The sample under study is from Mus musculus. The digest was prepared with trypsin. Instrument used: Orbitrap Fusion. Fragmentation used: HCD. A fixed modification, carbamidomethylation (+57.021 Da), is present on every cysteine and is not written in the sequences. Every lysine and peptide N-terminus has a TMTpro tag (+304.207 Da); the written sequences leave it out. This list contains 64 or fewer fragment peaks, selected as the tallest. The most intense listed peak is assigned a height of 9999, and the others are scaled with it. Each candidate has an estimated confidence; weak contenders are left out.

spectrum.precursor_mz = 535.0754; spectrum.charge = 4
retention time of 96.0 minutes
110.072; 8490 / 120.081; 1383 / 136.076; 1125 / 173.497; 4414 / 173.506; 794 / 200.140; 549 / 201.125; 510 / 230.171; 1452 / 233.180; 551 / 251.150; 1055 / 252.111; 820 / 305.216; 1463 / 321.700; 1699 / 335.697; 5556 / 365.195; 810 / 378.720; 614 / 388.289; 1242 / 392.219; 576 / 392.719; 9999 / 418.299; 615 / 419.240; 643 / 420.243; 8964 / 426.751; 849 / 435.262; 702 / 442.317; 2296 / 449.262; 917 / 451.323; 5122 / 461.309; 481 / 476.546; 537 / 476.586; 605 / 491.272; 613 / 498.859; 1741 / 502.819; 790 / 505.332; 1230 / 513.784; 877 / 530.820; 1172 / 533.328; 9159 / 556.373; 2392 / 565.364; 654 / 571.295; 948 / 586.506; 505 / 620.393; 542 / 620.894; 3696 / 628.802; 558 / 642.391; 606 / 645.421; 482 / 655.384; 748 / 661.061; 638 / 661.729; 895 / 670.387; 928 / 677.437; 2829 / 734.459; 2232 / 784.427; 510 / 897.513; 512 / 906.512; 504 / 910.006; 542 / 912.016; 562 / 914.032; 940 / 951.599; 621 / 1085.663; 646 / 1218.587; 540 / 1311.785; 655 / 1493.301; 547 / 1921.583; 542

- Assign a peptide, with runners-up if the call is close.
  - DIHNLEDIKK, 0.99

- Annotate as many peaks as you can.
  imm. H = 110.072, internal-IH = 251.150, internal-HN = 252.111, cleaved tag = 305.216, b3^2 = 335.697, internal-IHN = 365.195, b4^2 = 392.719, b1 = 420.243, y2^2 = 442.317, b5^2 = 449.262, y1 = 451.323, y3^2 = 498.859, a2 = 505.332, b6^2 = 513.784, precursor-NH3^4 = 530.820, b2 = 533.328, y4^2 = 556.373, b7^2 = 571.295, y5^2 = 620.894, a3 = 642.391, b3 = 670.387, y6^2 = 677.437, y7^2 = 734.459, b4 = 784.427, b5 = 897.513

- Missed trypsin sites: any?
  Yes, 1: after K9.

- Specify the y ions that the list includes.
  y1, y2, y3, y4, y5, y6 and y7.

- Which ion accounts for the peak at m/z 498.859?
  The signal at m/z 498.859 is annotated y3^2: the last 3 residues (IKK), charge 2+.

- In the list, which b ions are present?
  b1, b2, b3, b4, b5, b6 and b7.